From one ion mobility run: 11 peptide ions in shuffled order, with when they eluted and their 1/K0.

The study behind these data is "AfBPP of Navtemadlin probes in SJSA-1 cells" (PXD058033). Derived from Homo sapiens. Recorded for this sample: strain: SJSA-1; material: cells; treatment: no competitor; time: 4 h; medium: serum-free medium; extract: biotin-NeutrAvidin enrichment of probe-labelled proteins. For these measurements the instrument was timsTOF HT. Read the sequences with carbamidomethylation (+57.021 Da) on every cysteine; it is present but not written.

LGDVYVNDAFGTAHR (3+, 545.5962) RT 9.5 min; 1/K0 = 0.890
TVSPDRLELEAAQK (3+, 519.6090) RT 7.9 min; 1/K0 = 0.878
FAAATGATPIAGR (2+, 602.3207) RT 7.6 min; 1/K0 = 0.936
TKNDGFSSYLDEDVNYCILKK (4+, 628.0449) RT 14.3 min; 1/K0 = 0.915
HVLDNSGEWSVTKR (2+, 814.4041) RT 7.6 min; 1/K0 = 1.122
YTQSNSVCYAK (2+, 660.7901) RT 4.3 min; 1/K0 = 0.967
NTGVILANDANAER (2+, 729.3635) RT 7.6 min; 1/K0 = 1.027
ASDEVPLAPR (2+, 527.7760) RT 7.5 min; 1/K0 = 0.893
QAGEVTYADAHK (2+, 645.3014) RT 3.7 min; 1/K0 = 1.004
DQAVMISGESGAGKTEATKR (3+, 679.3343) RT 5.2 min; 1/K0 = 0.947
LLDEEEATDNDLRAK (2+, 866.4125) RT 7.7 min; 1/K0 = 1.155